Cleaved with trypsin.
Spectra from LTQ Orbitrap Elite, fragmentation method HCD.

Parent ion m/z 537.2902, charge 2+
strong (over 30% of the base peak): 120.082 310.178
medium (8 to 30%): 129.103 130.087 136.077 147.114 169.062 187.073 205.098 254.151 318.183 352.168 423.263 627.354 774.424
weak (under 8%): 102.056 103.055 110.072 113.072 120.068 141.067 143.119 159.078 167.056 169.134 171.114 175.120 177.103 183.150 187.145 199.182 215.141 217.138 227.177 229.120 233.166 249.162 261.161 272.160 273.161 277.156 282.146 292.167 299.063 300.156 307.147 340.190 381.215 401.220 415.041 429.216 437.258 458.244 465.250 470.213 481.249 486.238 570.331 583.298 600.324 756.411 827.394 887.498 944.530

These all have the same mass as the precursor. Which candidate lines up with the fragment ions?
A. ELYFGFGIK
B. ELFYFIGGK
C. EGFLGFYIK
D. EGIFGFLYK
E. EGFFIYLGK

Candidate D: EGIFGFLYK.

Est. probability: 0.99
Fragment annotation: 120.082 imm. F | 310.178 y2+ | 627.354 y5+ | 774.424 y6+ | 147.114 y1+ | 352.168 FGF internal | 318.183 GIF internal | 187.073 b2+ | 136.077 imm. Y | 205.098 FG internal | 129.103 y1-H2O+ | 169.062 b2-H2O+ | 130.087 y1-NH3+ | 423.263 y3+ | 102.056 a1+ | 143.119 GI-CO internal | 486.238 b5-H2O+ | 233.166 IF-CO internal | 177.103 FG-CO internal | 570.331 y4+ | 261.161 IF internal | 429.216 b4-H2O+ | 292.167 y2-H2O+ | 465.250 IFGF internal | 282.146 b3-H2O+ | 159.078 a2+ | 300.156 b3+ | 481.249 GFLY internal | 277.156 y4-NH3++ | 944.530 y8+ | 272.160 a3+ | 171.114 GI internal